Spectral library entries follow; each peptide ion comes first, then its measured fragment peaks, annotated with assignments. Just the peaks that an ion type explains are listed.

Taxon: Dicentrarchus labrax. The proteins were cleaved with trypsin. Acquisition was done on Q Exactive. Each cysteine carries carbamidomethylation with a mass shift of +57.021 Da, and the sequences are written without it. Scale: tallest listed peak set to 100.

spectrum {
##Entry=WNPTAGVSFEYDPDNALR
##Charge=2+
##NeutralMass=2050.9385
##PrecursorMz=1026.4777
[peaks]
159.092	18 <imm. W>
171.113	10 <internal PT-CO>
175.119	16 <y1>
181.097	10 <internal PT-H2O>
199.108	11 <internal PT>
252.134	9 <internal PTA-H2O>
270.145	6 <internal PTA>
284.103	16 <b2-NH3>
301.129	17 <b2>
327.167	14 <internal PTAG>
426.234	8 <internal PTAGV>
473.282	27 <y4>
685.362	100 <y6>
800.388	13 <y7>
876.417	9 <y16²⁺>
963.451	14 <y8>
1092.495	10 <y9>
1239.571	11 <y10>
1326.595	53 <y11>
1425.664	10 <y12>
1482.683	31 <y13>
1553.722	10 <y14>
1654.772	7 <y15>
1751.834	14 <y16>
}
Reliability: secure, 99%

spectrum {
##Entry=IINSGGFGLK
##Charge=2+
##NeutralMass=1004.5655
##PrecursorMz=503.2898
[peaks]
84.081	3 <imm. K-NH3>
86.097	100 <imm. L/I>
87.056	2 <imm. N>
120.081	3 <imm. F>
129.102	4 <y1-H2O>
130.086	1 <y1-NH3>
147.113	4 <y1>
199.180	49 <a2>
227.175	10 <b2>
228.134	2 <internal IN>
260.197	2 <y2>
316.124	2 <internal NSGG>
317.218	6 <y3>
319.139	1 <internal GGFG>
464.286	2 <y4>
521.307	2 <y5>
578.329	5 <y6>
665.361	6 <y7>
762.376	3 <y8-NH3>
779.403	17 <y8>
892.485	2 <y9>
}
Reliability: secure, 99%

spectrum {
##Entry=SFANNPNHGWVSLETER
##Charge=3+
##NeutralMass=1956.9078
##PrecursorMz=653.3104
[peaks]
159.092	5 <imm. W>
175.119	15 <y1>
186.087	6 <internal AN>
207.113	100 <a2>
212.103	7 <internal NP>
235.107	19 <b2>
306.145	7 <b3>
405.208	11 <y3>
534.253	11 <y4>
607.301	7 <y10²⁺>
647.336	12 <y5>
734.367	40 <y6>
826.894	5 <y14²⁺>
833.436	24 <y7>
862.412	12 <y15²⁺>
1019.518	10 <y8>
1076.535	31 <y9>
1213.598	12 <y10>
}
Reliability: secure, 99%

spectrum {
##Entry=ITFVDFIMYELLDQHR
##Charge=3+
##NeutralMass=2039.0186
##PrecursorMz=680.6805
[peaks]
175.119	28 <y1>
187.144	56 <a2>
197.128	22 <b2-H2O>
215.103	7 <internal VD>
215.139	33 <b2>
219.149	38 <internal FV-CO>
221.128	39 <internal TF-CO>
233.165	13 <internal FI-CO>
235.108	19 <internal DF-CO>
247.144	16 <internal FV>
249.123	19 <internal TF>
261.160	9 <internal FI>
263.102	31 <internal DF>
267.116	7 <internal MY-CO>
293.113	8 <internal YE>
295.111	5 <internal MY>
312.178	14 <y2>
344.197	20 <b3-H2O>
348.192	5 <internal TFV>
362.171	59 <internal FVD>
376.187	27 <internal DFI>
422.225	4 <y3-H2O>
423.208	6 <y3-NH3>
424.153	6 <internal MYE>
440.236	57 <y3>
463.217	7 <internal TFVD>
475.256	7 <internal VDFI>
507.228	6 <internal DFIM>
509.239	12 <internal FVDF>
538.236	6 <y4-NH3>
555.263	41 <y4>
602.792	5 <y9²⁺>
659.336	4 <y10²⁺>
668.347	42 <y5>
705.359	5 <b6-H2O>
723.373	6 <b6>
781.431	50 <y6>
790.383	4 <y12²⁺>
790.883	5 <y12²⁺ 13C>
892.463	7 <y7-H2O>
910.474	55 <y7>
1056.510	5 <y8-NH3>
1073.537	86 <y8>
1187.562	6 <y9-NH3>
1204.578	100 <y9>
1317.662	27 <y10>
1464.733	8 <y11>
1579.755	14 <y12>
}
Reliability: secure, 99%

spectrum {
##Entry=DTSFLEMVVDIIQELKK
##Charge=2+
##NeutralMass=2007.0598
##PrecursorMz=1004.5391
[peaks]
147.113	23 <y1>
199.072	16 <b2-H2O>
217.082	35 <b2>
243.134	37 <internal LE>
275.208	29 <y2>
286.104	78 <b3-H2O>
304.115	24 <b3>
388.293	19 <y3>
433.172	61 <b4-H2O>
451.183	32 <b4>
517.335	23 <y4>
546.257	24 <b5-H2O>
564.269	25 <b5>
645.395	32 <y5>
675.302	23 <b6-H2O>
693.311	38 <b6>
758.478	47 <y6>
806.337	26 <b7-H2O>
824.354	23 <b7>
871.557	56 <y7>
986.589	46 <y8>
1085.662	84 <y9>
1184.729	100 <y10>
1315.766	77 <y11>
1444.812	95 <y12>
1557.904	33 <y13>
1558.899	39 <y13 13C>
}
Reliability: secure, 99%

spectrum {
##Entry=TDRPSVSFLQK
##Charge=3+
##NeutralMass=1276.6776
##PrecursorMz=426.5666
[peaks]
101.071	18 <imm. Q>
120.081	100 <imm. F>
129.102	53 <y1-H2O>
130.086	24 <y1-NH3>
147.113	38 <y1>
257.161	18 <y2-H2O>
258.145	27 <y2-NH3>
275.171	15 <y2>
373.183	17 <b3>
388.255	23 <y3>
529.273	13 <a5>
535.324	17 <y4>
539.258	31 <b5-H2O>
557.269	49 <b5>
622.356	28 <y5>
628.340	17 <a6>
656.338	16 <b6>
725.355	8 <b7-H2O>
743.367	9 <b7>
}
Reliability: secure, 99%